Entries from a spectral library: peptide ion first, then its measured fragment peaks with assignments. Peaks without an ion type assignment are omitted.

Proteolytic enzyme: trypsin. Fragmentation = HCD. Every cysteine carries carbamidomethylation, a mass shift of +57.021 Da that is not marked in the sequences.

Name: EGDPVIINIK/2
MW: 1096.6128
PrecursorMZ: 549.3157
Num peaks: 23
129.10 45 y1-H2O
130.09 23 y1-NH3
147.11 44 y1
159.08 6 a2
169.06 24 b2-H2O
260.20 21 y2
284.09 25 b3-H2O
302.10 12 b3
310.21 19 int(PVI)
312.16 7 int(DPV)
341.22 32 int(IIN)
357.21 9 y3-NH3
374.24 34 y3
381.14 27 b4-H2O
398.77 60 y7++
423.30 5 int(PVII)
480.21 13 b5-H2O
487.32 60 y4
537.34 14 int(PVIIN)
600.41 100 y5
699.48 39 y6
796.53 54 y7
911.55 9 y8
Assignment confidence: 99%

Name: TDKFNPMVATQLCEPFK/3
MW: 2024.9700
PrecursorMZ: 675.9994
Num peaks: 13
294.19 23 y2
352.18 39 b6++
391.23 88 y3
502.27 22 y4-H2O
606.29 100 b5
662.31 30 y11++
680.31 68 y5
703.34 35 b6
793.39 72 y6
834.39 39 b7
1022.49 47 y8
1093.54 64 y9
1192.60 35 y10
Assignment confidence: 99%

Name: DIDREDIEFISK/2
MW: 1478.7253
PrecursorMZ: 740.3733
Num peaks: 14
201.12 35 a2
216.13 32 y2-H2O
234.14 100 y2
316.15 27 a3
344.15 42 b3
568.80 12 y9++
731.36 15 p-H2O++
731.85 13 p-NH3++
744.31 33 b6
986.44 90 b8
1105.52 23 a9
1133.51 98 b9
1218.60 40 a10
1246.60 46 b10
Assignment confidence: 99%

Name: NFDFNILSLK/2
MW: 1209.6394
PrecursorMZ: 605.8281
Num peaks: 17
129.10 27 y1-H2O
130.09 15 y1-NH3
147.11 31 y1
200.14 8 int(NI-CO)
228.14 8 int(NI)
234.12 100 a2
260.20 17 y2
262.12 33 b2
263.10 11 int(FD)
347.23 38 y3
360.12 6 b3-NH3
375.20 7 int(FNI)
377.15 26 b3
460.31 24 y4
687.44 16 y6
834.51 31 y7
949.54 60 y8
Assignment confidence: 99%